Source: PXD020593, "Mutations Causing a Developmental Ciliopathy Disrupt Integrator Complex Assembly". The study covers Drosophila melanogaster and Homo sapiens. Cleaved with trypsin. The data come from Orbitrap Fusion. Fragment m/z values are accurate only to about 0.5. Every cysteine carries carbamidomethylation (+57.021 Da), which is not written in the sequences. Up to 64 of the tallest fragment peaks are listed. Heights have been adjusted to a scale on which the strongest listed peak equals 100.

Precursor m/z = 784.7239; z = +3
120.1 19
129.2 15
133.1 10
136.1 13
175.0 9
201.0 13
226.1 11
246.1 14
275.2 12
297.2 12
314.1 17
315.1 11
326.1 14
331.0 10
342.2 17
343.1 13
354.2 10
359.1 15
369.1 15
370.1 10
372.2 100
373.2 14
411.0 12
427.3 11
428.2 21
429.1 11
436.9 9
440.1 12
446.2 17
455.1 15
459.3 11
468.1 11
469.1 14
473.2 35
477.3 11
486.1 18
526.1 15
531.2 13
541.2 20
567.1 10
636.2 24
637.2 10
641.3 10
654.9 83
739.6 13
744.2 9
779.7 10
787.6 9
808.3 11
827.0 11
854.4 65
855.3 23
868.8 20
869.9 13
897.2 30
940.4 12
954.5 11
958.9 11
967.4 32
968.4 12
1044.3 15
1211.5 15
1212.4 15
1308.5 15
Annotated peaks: 275.2 -> y3 +GAK; 372.2 -> y4 +P; 473.2 -> y5 +T; 636.2 -> y6 +Y; 854.4 -> y8 +AF; 967.4 -> y9 +L; 1211.5 -> y11 +PF; 1308.5 -> y12 +P; 654.9 -> y12^2; 868.8 -> y16^2; 897.2 -> y17^2 +G; 246.1 -> b3 +GGM; 359.1 -> b4 +L; 446.2 -> b5 +S; 1044.3 -> b11; 940.4 -> b18^2; 201.0 -> y2-17; 354.2 -> y4-18; 455.1 -> y5-18; 541.2 -> b6-18; 531.2 -> a6; 120.1 -> imm F; 136.1 -> imm Y; 373.2 -> y4+i; 637.2 -> y6+i; 855.3 -> y8+i; 968.4 -> y9+i
Shortlist:
1) GGMLSLGPGNCPPFLAFYTPGAK (prob. 0.99)
Chemical formula: C108H162N26O29S2 | Theoretical neutral mass: 2351.1442 Da | Precursor mass error: +2.4 ppm | Share of listed intensity explained: 60% | Source protein: Eukaryotic translation initiation factor 2A (eIF2A, Q9VNX8) | Residues: 187-209 | Taxon: Drosophila melanogaster | Measured neutral mass: 2351.150 Da | Order taken from the database: G1-M3, P8-C11, P13-F14, A16-F17, G21-K23